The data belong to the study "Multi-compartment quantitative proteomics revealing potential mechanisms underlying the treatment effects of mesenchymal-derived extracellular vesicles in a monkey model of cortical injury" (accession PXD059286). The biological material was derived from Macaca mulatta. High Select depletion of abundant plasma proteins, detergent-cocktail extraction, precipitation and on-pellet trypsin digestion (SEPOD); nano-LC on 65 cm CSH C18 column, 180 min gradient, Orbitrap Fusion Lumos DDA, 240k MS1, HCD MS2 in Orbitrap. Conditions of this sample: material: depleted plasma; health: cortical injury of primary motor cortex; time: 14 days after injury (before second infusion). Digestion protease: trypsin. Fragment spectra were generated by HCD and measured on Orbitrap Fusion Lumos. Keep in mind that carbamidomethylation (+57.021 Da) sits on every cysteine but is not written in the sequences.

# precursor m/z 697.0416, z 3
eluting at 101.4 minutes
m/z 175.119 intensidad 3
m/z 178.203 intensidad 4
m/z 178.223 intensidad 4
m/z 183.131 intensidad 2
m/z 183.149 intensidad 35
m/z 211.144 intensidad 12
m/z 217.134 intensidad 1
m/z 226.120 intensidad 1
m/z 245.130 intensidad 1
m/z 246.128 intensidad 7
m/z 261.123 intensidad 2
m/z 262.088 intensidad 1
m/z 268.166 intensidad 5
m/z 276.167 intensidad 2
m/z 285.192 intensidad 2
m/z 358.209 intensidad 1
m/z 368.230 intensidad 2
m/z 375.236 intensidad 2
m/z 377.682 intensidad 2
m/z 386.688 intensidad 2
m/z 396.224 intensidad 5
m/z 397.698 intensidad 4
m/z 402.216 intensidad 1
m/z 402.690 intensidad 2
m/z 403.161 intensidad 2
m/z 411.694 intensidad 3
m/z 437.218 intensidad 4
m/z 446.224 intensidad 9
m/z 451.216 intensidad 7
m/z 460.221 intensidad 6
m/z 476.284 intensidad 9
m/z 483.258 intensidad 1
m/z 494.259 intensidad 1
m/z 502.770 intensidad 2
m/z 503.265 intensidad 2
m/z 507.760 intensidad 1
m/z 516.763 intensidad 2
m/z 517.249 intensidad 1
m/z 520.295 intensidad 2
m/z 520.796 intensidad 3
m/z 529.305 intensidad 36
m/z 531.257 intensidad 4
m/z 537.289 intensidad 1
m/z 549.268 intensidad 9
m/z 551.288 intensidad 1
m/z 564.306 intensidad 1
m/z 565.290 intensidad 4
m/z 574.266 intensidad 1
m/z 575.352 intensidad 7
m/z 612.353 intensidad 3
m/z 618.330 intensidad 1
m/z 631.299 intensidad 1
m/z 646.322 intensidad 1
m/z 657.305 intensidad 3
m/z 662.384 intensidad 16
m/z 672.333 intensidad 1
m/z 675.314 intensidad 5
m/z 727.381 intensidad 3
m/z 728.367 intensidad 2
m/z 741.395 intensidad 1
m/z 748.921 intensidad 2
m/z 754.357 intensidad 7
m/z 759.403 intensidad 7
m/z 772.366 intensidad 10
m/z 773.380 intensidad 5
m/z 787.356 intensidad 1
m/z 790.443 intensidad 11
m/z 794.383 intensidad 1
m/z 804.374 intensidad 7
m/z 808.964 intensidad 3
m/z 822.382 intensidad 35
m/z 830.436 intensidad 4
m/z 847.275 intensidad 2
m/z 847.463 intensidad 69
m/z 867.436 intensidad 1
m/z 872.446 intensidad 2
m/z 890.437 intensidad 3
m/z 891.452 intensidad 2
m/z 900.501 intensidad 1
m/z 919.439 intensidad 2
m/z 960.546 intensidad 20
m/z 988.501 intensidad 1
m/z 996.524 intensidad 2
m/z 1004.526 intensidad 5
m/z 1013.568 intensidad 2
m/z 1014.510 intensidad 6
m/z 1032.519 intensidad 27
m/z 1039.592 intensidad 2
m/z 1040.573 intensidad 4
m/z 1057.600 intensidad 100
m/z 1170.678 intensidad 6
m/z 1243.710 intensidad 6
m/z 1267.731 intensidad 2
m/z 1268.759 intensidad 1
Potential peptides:
- CLKDGTFPLPIGQSVTVTR: very strong, 99%
Elemental formula: C92H153N25O28S
Theoretical neutral mass: 2088.1038 Da
Mass error: -0.4 ppm
Cleavages seen: 16 of 18
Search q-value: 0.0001
Peak identities: 1057.600: y10, 847.463: y8, 529.305: y10++, 822.382: b7, 183.149: int PL-CO, 1032.519: b9, 960.546: y9, 662.384: y6, 211.144: int PL, 790.443: y7, 476.284: y4, 804.374: b7-H2O, 575.352: y5, 451.216: b8-H2O++, 246.128: a2, 460.221: b8++, 1170.678: y11, 1014.510: b9-H2O, 268.166: int PIG, 396.224: int PIGQ, 675.314: b6, 1004.526: a9, 565.290: b10++, 1040.573: y10-NH3, 830.436: y8-NH3, 411.694: b7++, 520.796: y10-NH3++, 657.305: b6-H2O, 175.119: y1, 1039.592: y10-H2O, 516.763: b9++, 919.439: b8, 276.167: y2, 375.236: y3, 520.295: y10-H2O++, 1267.731: y12, 402.690: b7-H2O++, 217.134: int FP-CO, 507.760: b9-H2O++, 517.249: b4, 794.383: a7, 483.258: int PIGQS, 402.216: b3, 245.130: int FP, 574.266: b5, 358.209: y3-NH3